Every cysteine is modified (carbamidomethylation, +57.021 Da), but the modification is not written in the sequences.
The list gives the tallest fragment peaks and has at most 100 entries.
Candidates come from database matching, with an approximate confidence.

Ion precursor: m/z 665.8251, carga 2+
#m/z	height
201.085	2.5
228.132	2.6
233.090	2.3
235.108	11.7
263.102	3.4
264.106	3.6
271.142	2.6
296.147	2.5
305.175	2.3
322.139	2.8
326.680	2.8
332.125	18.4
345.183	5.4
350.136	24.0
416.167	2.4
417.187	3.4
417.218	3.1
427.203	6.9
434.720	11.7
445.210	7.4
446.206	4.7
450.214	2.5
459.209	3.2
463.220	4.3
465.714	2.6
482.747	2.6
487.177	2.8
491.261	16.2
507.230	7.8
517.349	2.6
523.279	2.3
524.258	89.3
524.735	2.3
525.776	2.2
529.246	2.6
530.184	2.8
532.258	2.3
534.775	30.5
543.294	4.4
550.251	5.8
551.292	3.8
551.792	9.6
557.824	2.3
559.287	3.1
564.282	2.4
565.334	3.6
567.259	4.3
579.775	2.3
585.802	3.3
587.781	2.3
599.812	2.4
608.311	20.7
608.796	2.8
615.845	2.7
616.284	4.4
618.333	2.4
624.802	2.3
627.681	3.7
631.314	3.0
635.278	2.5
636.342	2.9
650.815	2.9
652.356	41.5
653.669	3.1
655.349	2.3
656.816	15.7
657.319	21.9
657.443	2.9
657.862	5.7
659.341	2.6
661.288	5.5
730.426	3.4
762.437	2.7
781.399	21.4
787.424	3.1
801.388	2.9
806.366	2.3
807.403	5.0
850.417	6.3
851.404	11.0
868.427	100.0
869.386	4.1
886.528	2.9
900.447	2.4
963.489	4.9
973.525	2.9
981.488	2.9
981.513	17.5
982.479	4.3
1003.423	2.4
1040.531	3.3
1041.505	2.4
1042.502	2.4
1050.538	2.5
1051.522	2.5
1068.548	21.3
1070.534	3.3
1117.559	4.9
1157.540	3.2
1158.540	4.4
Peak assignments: 427.203 y3 | 524.258 y4 | 652.356 y5 | 326.680 y5++ | 868.427 y7 | 434.720 y7++ | 981.513 y8 | 491.261 y8++ | 1068.548 y9 | 534.775 y9++ | 608.311 y10++ | 263.102 b2 | 350.136 b3 | 463.220 b4 | 1041.505 b9 | 507.230 y4-NH3 | 850.417 y7-H2O | 851.404 y7-NH3 | 482.747 y8-NH3++ | 1050.538 y9-H2O | 1051.522 y9-NH3 | 525.776 y9-H2O++ | 332.125 b3-H2O | 445.210 b4-H2O | 661.288 b6-H2O | 235.108 a2 | 322.139 a3 | 656.816 p-H2O++ | 657.319 p-H2O++ iso1 | 1042.502 b9 iso1
Peptide call: DFSITDKPHDR - 99%
Modified residues: none | Precursor error: +3.2 ppm | Explained intensity: 68% | Cleavages seen: 8 of 10 | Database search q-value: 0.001 | Source protein: RRM domain-containing protein (XAT740_LOCUS28356, A0A815D1V6) | Position in protein: 133-143 | Observed mass: 1329.636 Da | Specificity: one end was not made by the enzyme

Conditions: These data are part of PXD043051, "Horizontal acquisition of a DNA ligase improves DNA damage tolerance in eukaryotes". The sample material stems from Adineta vaga. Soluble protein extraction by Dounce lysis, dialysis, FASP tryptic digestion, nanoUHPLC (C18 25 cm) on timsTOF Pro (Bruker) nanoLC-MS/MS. Conditions of this sample: material: whole animal soluble protein extract. The proteins had been digested by trypsin. The instrument in this experiment was timsTOF Pro.